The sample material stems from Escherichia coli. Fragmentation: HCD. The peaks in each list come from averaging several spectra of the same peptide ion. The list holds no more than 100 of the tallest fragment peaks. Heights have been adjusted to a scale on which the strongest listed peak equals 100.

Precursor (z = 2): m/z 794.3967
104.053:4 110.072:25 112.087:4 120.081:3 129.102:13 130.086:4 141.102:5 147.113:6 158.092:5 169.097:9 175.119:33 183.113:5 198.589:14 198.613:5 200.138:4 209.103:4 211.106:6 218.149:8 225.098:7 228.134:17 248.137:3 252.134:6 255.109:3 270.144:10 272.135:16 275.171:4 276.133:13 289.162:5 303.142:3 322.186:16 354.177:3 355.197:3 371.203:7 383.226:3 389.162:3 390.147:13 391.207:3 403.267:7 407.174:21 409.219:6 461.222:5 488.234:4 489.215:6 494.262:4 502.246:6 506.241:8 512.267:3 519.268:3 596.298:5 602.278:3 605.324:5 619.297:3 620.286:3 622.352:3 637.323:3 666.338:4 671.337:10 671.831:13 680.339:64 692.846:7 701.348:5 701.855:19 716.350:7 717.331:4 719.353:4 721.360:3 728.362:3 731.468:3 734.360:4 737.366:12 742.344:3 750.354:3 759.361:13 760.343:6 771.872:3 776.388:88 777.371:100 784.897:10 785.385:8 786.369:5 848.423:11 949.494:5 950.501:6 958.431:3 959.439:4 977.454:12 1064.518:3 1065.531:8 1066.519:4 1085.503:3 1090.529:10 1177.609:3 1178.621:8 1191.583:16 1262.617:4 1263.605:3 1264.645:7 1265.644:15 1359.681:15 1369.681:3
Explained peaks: 129.10 -> y1-H2O | 130.09 -> y1-NH3 | 147.11 -> y1 | 211.11 -> b2-H2O | 252.13 -> int PAT-H2O | 270.14 -> int PAT | 275.17 -> y2 | 383.23 -> int PATL | 403.27 -> y3 | 512.27 -> int PATLE | 596.30 -> y10++ | 605.32 -> y5 | 671.34 -> y12-H2O++ | 671.83 -> y12-NH3++ | 680.34 -> y12++ | 716.35 -> y6-H2O | 717.33 -> y6-NH3 | 734.36 -> y6 | 785.39 -> parent-H2O++ | 848.42 -> y7 | 959.44 -> y8-H2O | 977.45 -> y8 | 1090.53 -> y9 | 1191.58 -> y10 | 1262.62 -> y11 | 1263.61 -> y11 isotope | 1359.68 -> y12
Call: LN[Deamidated]PATLENESDKQK
P(correct): 99%
Next best: none found
Modified residues: deamidation on N2; Molecular formula: C66H110N18O27; Theoretical neutral mass: 1586.7788 Da